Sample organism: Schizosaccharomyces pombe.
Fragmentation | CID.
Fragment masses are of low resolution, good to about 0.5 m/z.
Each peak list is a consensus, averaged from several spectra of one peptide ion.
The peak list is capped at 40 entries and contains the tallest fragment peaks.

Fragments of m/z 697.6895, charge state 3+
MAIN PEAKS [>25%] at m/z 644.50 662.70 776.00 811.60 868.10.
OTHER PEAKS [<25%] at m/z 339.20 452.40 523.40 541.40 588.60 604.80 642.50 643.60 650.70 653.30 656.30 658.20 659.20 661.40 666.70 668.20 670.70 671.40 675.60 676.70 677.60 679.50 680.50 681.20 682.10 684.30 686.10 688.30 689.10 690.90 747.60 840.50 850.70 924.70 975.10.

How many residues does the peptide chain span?
Residues: 20.

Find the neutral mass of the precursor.
2090.047 Da, found by subtracting 1.00728 from the m/z and multiplying the difference by 3.

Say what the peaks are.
{"y(6)": 671.40, "y(10)++": 588.60, "y(11)++": 662.70, "y(12)++": 690.90, "y(13)++": 747.60, "y(14)++": 776.00, "y(15)++": 811.60, "y(16)++": 868.10, "y(17)++": 924.70, "y(18)++": 975.10, "y(18)+++": 650.70, "b(6)": 541.40, "b(4)-H2O": 339.20, "b(5)-H2O": 452.40, "b(6)-H2O": 523.40, "y(6)-H2O or y(11)-H2O++": 653.30}

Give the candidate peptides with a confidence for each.
AATILAGLGFTQEM[+15.9949]QSHATK 99%